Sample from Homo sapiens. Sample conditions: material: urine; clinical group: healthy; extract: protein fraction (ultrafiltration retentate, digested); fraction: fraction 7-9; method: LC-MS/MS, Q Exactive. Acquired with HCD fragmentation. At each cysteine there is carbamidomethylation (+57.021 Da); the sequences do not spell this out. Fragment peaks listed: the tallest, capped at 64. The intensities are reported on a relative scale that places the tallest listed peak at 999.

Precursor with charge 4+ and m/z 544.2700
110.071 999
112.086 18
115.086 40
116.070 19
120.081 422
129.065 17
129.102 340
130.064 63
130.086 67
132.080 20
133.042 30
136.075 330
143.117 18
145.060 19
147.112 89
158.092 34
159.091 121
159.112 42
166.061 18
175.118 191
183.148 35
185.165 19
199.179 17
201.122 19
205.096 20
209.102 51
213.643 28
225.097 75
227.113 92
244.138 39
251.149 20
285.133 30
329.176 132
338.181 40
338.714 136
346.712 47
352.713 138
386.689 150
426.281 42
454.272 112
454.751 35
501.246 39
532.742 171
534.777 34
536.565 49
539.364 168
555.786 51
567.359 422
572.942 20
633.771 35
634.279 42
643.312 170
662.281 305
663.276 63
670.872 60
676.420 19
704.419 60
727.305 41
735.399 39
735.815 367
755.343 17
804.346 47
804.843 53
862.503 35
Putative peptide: SRPIIHFGSDYEDRYYR
Certainty: 0.90
Close rivals: none
Modified residues: none
Molecular formula: C98H140N28O29
Calculated monoisotopic mass: 2173.0341 Da
Bond coverage: 12 of 16
Protein match: Major prion protein (PRNP, P04156)
Location: 135-151
Organism: Homo sapiens
Measured neutral mass: 2173.051 Da
Assigned peaks:
110.071 999 immonium H
112.086 18 immonium R-NH3
115.086 40 ?
116.070 19 ?
120.081 422 immonium F
129.065 17 ?
129.102 340 ?
130.064 63 ?
130.086 67 ?
132.080 20 ?
133.042 30 ?
136.075 330 immonium Y
143.117 18 ?
145.060 19 internal GS
147.112 89 ?
158.092 34 y1-NH3
159.091 121 ?
159.112 42 ?
166.061 18 ?
175.118 191 y1
183.148 35 ?
185.165 19 ?
199.179 17 ?
201.122 19 ?
205.096 20 internal FG
209.102 51 ?
213.643 28 ?
225.097 75 ?
227.113 92 b2-NH3
244.138 39 b2
251.149 20 internal IH
285.133 30 internal HF
329.176 132 y4 2+
338.181 40 y2
338.714 136 ?
346.712 47 ?
352.713 138 b6 2+
386.689 150 y5 2+
426.281 42 a4
454.272 112 b4
454.751 35 ?
501.246 39 y3
532.742 171 y7 2+
534.777 34 ?
536.565 49 y12 3+
539.364 168 a5
555.786 51 b10 2+
567.359 422 b5
572.942 20 ?
633.771 35 y9 2+
634.279 42 ?
643.312 170 ?
662.281 305 y10 2+
663.276 63 ?
670.872 60 ?
676.420 19 a6
704.419 60 b6
727.305 41 y11-NH3 2+
735.399 39 ?
735.815 367 y11 2+
755.343 17 y5-NH3
804.346 47 y12 2+
804.843 53 y12 2+ isotope
862.503 35 ?